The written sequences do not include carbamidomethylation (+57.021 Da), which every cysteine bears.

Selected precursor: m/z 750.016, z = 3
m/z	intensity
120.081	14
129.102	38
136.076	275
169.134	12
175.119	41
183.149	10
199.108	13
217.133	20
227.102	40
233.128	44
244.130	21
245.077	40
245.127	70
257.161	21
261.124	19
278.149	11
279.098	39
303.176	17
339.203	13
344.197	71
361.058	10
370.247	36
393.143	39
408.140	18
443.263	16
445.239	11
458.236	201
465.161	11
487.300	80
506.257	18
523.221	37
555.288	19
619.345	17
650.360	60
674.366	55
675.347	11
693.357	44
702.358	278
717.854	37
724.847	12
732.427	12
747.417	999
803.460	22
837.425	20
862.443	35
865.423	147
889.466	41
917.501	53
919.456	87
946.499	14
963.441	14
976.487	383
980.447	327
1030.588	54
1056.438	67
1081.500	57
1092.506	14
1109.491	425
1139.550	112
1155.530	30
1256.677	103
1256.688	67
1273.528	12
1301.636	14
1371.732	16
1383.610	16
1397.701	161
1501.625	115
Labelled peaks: 120.08 [imm(F)], 136.08 [imm(Y)], 175.12 [y1], 199.11 [internal EP-CO], 217.13 [internal PF-CO], 227.10 [internal EP], 233.13 [internal PY-CO], 245.08 [internal DE], 245.13 [internal PF], 261.12 [internal PY], 278.15 [b5++], 279.10 [internal YD], 303.18 [y2], 393.14 [internal YGGD], 408.14 [internal YDE], 458.24 [b4], 465.16 [internal DEYG], 487.30 [y4], 523.22 [internal PFYD], 555.29 [b5], 650.36 [y5], 674.37 [a6], 702.36 [b6], 747.42 [y6], 837.43 [a7], 862.44 [y7], 865.42 [b7], 919.46 [y8], 976.49 [y9], 980.45 [b8], 1081.50 [a9], 1109.49 [b9], 1139.55 [y10], 1383.61 [y12], 1501.63 [b13]
Possible identities: {"RTAEPFYDEYGGDPYLAQR": 0.99}
Explained intensity: 79%
Source protein: Protein transport protein sec16 (LOC113494061, A0A7E5VI51)
Measured neutral mass: 2247.026 Da
Residues whose order the peaks leave open: R1-E4, L16-A17

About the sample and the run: Species listed for the study: Spodoptera frugiperda and Trichoplusia ni. Sample details: strain: High Five; material: cells; extract: tryptic peptides, high pH reversed-phase prefractionated; method: MaxQuant Andromeda peak list, HCD FTMS. Proteins were cut into peptides with trypsin. The peak lists were processed by MaxQuant, which moves fragments of known charge to their 1+ m/z.